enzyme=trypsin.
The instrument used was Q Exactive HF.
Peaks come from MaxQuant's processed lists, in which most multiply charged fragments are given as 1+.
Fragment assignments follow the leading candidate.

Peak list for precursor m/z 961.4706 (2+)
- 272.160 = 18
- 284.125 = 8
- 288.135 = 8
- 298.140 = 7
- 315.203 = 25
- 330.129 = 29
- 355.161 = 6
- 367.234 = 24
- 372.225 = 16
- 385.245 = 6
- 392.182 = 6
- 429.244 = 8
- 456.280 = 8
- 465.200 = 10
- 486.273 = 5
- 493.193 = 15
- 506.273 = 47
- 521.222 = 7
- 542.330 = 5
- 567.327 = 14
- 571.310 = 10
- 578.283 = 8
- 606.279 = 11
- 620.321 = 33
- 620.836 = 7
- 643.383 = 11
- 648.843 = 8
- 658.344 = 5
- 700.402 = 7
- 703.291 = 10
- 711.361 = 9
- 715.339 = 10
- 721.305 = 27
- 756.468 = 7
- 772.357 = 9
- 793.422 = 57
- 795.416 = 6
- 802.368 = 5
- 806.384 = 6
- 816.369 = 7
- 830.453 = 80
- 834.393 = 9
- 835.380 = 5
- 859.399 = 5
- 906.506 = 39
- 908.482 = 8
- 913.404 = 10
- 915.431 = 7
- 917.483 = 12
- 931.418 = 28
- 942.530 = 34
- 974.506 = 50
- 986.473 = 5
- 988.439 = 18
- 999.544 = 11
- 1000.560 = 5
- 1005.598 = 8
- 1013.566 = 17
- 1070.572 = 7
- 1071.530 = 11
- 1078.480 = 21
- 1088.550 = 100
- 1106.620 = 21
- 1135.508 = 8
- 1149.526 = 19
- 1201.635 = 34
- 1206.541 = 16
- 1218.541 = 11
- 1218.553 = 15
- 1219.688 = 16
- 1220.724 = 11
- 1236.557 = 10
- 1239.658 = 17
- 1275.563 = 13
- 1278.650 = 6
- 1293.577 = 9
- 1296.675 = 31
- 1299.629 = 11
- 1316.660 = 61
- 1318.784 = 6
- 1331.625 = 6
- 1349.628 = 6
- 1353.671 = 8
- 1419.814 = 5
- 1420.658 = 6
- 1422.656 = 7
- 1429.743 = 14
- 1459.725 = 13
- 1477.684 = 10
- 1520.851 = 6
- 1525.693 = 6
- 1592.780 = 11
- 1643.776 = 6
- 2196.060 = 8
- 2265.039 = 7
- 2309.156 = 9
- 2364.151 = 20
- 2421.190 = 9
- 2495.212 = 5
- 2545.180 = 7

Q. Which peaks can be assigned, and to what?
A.
y4: 506.273
y5 +N: 620.321
y7 +PI: 830.453
y8 +S: 917.483
y9 +G: 974.506
y10 +N: 1088.550
y11 +I: 1201.635
y12 +D: 1316.660
y13 +L: 1429.743
b3 +AEE: 330.129
b4 +Y: 493.193
b5 +L: 606.279
b6 +D: 721.305
b7 +I: 834.393
y10-NH3: 1071.530
y12-NH3: 1299.629
b6-H2O: 703.291
a4: 465.200
a5: 578.283
YLD internal: 392.182
EYLD internal: 521.222

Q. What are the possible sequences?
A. AEEYLDINGSPINPFSR, 99%

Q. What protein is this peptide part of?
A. Vacuolar proton pump subunit B (BJF96_g7959, A0A2J8ER40), residues 118 to 134.

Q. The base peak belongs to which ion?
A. mz=1088.550; ion=y10; description=the last 10 residues (NGSPINPFSR), charge 1+

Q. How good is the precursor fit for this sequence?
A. Error +2.5 ppm vs. calculated m/z 961.4682.

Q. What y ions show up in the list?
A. y4, y5, y7, y8, y9, y10, y11, y12 and y13.